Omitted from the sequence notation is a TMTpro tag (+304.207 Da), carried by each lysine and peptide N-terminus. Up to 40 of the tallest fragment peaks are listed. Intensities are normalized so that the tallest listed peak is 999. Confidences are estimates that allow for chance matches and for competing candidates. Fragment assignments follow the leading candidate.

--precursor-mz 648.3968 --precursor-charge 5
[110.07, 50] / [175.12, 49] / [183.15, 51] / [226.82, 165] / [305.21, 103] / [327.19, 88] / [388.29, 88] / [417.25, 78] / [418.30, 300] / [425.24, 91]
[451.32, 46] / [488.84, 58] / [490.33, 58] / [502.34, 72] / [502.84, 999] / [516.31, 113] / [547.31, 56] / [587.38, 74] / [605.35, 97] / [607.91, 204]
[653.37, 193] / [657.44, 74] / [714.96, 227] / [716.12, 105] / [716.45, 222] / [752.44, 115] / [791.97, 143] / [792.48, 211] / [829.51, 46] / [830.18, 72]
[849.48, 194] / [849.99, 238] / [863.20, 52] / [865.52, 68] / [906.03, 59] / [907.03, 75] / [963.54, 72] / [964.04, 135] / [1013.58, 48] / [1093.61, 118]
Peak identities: y1 +R (175.12) | y3 +LE (417.25) | y4 +V (516.31) | y5 +H (653.37) | y5^2 (327.19) | y6 +V (752.44) | y7 +I (865.52) | y9 +PM (1093.61) | y9^2 (547.31) | y11^2 +GK (791.97) | b1 +L (418.30) | b4^2 +PGK (502.84) | b6^2 +PL (607.91) | b7^2 +V (657.44) | b8^2 +D (714.96) | b15^3 (829.51) | internal PLVD (425.24) | internal GK (490.33) | internal PGK (587.38) | immonium H (110.07) | whole tag (305.21) | y11^2 isotope (792.48)
Putative IDs: {"LPGKPLVDINGKPMIVHVLER": "99%"}
Formula: C130[13C]21H256N32[15N]6O36S
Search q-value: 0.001
Observed mass: 3236.948 Da
Stretches of unproven order: P2-K4, P5-L6, I9-N10, G11-K12, P13-M14, L19-E20

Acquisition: The proteins had been digested by trypsin. The data come from Orbitrap Fusion Lumos.